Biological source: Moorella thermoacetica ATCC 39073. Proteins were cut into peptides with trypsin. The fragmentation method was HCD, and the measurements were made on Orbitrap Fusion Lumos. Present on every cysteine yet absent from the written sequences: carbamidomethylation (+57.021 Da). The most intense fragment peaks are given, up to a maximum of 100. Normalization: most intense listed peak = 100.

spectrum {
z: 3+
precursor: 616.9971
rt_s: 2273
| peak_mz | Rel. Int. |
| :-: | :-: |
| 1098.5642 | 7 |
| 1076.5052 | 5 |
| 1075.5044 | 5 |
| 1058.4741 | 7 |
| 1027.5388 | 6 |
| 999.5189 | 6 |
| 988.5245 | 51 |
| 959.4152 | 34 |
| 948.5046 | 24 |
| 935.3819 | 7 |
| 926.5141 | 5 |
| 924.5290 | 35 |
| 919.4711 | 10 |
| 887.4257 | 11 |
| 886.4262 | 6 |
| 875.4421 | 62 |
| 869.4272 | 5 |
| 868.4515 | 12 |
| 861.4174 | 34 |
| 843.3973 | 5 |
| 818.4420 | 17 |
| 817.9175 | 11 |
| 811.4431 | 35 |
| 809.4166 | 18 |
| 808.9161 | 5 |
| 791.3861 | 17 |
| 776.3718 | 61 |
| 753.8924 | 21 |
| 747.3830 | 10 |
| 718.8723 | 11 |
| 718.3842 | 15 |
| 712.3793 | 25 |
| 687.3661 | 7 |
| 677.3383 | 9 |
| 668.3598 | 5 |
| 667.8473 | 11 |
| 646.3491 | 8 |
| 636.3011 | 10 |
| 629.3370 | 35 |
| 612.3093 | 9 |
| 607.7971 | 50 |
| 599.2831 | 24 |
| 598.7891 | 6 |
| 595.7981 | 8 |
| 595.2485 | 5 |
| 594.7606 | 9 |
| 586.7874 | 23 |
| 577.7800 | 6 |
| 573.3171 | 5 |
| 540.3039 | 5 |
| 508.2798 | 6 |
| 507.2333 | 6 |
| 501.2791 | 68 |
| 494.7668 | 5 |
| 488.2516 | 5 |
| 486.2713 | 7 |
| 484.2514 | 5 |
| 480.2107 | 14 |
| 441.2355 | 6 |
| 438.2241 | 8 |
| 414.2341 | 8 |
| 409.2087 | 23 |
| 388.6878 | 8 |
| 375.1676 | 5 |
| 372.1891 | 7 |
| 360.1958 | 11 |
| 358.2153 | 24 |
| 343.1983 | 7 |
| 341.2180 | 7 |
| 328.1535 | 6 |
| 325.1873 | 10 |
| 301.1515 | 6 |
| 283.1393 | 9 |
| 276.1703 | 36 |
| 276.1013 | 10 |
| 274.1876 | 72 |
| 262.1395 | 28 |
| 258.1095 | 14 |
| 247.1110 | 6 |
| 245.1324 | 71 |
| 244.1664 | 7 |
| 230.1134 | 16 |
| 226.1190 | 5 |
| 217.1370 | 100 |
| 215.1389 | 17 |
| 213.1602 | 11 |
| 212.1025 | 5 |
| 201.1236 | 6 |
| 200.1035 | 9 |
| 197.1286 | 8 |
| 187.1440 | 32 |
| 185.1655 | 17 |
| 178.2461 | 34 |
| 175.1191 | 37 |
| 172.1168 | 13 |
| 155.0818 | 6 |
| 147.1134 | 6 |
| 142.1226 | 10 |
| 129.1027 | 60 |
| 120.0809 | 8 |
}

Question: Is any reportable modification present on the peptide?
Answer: No, none to report.

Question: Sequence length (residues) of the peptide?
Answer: The peptide is 17 residues long.

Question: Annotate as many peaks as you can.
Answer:
262.14: y2
409.21: y3
508.28: y4
948.50: y8
667.85: y12^2+
718.38: y13^2+
753.89: y14^2+
817.92: y15^2+
868.45: y16^2+
215.14: b2
343.20: b3
414.23: b4
808.92: y15-H2O^2+
809.42: y15-NH3^2+
197.13: b2-H2O
325.19: b3-H2O
712.38: b14-NH3^2+
187.14: a2
120.08: imm F

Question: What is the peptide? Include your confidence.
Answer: ITQATSGNKPTEIVFKD
Confidence: 99%

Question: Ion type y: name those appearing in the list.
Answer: y2, y3, y4, y8, y12, y13, y14, y15 and y16.

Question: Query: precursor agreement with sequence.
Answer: Calculated m/z 616.9949 implies an error of +3.6 ppm.

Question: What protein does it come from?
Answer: Copper amine oxidase-like protein (Moth_2343, Q2RG10), residues 406 to 422.

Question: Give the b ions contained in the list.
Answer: b2, b3 and b4.